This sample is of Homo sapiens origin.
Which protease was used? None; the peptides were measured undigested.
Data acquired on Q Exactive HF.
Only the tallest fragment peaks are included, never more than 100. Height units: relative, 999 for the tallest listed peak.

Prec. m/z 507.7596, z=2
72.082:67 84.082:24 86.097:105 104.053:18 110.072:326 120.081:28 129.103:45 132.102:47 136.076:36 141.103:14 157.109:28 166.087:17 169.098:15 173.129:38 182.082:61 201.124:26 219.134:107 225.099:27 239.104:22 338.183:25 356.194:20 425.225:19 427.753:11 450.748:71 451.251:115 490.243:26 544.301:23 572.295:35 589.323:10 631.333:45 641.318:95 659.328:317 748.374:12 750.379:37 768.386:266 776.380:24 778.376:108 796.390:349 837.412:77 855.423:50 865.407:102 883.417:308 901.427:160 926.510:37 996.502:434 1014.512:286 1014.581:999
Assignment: RPGNFSHSL
Certainty: 99%
Mods: none
Chemical formula: C44H67N15O13
Precursor mass error: +0.4 ppm
Backbone bonds with an ion: 5 of 8
Taxon: Homo sapiens
Neutral mass: 1013.505 Da
Fragment annotation:
  86.097 imm(L/I)
  110.072 imm(H)
  120.081 imm(F)
  132.102 y1
  201.124 y2-18
  219.134 y2
  338.183 y3-18
  356.194 y3
  425.225 b4
  544.301 a5
  572.295 b5
  631.333 a6
  641.318 b6-18
  659.328 b6
  778.376 b7-18
  796.390 b7
  855.423 a8
  865.407 b8-18
  883.417 b8
  1014.512 parent